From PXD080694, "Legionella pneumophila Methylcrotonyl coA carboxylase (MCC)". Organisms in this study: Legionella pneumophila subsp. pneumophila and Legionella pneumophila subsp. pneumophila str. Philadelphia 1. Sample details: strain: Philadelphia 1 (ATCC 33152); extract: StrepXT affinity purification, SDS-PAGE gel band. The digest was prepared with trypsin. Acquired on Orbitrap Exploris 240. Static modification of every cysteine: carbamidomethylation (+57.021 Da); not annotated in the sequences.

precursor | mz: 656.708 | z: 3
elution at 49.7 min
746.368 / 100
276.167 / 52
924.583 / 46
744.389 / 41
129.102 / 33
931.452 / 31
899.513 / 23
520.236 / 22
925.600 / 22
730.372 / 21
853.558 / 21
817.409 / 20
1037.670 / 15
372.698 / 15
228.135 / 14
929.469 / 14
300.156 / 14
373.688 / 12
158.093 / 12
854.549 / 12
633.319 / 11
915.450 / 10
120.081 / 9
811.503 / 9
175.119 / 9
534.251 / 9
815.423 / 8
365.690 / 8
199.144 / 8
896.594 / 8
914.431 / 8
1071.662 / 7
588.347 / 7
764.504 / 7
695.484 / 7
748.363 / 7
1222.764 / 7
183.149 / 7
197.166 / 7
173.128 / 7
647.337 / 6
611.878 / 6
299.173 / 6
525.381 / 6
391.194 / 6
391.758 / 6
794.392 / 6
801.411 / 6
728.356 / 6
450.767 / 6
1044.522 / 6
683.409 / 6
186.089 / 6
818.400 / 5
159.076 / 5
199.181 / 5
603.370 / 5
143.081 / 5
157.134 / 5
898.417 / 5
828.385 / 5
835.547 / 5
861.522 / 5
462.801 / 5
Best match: KILGLGLSAALNAP(ox)IEDTR (prob. 90%)
Mods: oxidation on P14
Elemental formula: C86H150N24O28
Calculated mass: 1967.1051 Da
Explained intensity: 57%
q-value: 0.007
From protein: Propionyl CoA carboxylase beta subunit (lpg1827, Q5ZUH1)
Residues: 511-529
Observed mass: 1967.102 Da
Assigned peaks: {"143.081": "AA internal", "158.093": "y1-NH3", "159.076": "SA internal", "175.119": "y1", "186.089": "NA internal", "228.135": "LN internal", "276.167": "y2", "299.173": "ALN internal", "373.688": "y6++", "391.194": "y3", "391.758": "b8++", "462.801": "b10++", "520.236": "y4", "525.381": "b5", "603.370": "b13-NH3++", "611.878": "b13++", "633.319": "y5", "695.484": "b7", "728.356": "y6-H2O", "746.368": "y6", "764.504": "b8-H2O", "817.409": "y7", "835.547": "b9-H2O", "853.558": "b9", "896.594": "a10", "914.431": "y8-NH3", "924.583": "b10", "931.452": "y8", "1037.670": "b11", "1044.522": "y9", "1222.764": "b13"}